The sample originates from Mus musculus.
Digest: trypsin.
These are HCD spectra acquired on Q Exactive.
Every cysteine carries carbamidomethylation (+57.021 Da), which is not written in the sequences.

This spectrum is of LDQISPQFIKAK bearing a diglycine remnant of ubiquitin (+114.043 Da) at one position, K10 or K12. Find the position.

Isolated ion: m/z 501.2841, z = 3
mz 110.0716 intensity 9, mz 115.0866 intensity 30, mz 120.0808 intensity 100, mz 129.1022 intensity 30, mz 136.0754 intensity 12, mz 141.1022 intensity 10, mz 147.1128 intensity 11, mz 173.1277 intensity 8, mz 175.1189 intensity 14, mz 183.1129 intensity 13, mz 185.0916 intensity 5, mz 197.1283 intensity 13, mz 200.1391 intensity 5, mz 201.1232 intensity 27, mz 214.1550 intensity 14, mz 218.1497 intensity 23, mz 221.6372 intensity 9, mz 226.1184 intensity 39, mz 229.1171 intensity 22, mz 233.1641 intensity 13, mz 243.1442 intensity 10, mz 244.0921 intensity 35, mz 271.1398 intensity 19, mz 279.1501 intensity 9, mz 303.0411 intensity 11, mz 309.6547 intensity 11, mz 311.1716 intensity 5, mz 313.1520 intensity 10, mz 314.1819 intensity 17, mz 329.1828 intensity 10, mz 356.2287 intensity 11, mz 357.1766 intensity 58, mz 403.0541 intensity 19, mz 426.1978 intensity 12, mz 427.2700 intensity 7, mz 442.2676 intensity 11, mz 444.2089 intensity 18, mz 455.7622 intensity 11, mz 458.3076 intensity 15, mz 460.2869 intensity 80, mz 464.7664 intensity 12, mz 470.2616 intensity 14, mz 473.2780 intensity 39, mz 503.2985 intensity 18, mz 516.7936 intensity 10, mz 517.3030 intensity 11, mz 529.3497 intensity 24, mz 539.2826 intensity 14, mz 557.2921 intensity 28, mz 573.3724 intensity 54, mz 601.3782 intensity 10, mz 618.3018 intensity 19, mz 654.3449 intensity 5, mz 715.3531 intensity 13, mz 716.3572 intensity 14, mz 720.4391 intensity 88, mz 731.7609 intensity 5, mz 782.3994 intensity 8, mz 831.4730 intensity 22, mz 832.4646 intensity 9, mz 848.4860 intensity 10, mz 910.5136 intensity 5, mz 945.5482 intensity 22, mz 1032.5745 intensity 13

Putting the modification on K10 matches y1 at 147.1128 and y2 at 218.1497; putting it on K12 does not. With the modification at K10, the peptide reads LDQISPQFIK[+114.0429]AK.

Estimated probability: 99%
Annotation: 147.1128 y1, 218.1497 y2, 460.2869 y3, 573.3724 y4, 720.4391 y5, 945.5482 y7, 473.2780 y7++, 1032.5745 y8, 516.7936 y8++, 229.1171 b2, 357.1766 b3, 470.2616 b4, 557.2921 b5, 654.3449 b6, 782.3994 b7, 129.1022 y1-H2O, 200.1391 y2-H2O, 831.4730 y6-NH3, 464.7664 y7-NH3++, 539.2826 b5-H2O, 201.1232 a2, 329.1828 a3, 442.2676 a4, 185.0916 internal-SP, 226.1184 internal-PQ, 244.0921 internal-DQ, 313.1520 internal-SPQ, 314.1819 internal-K[+114.0429]A, 356.2287 internal-IK[+114.0429], 444.2089 internal-DQIS, 503.2985 internal-FIK[+114.0429], 120.0808 immonium F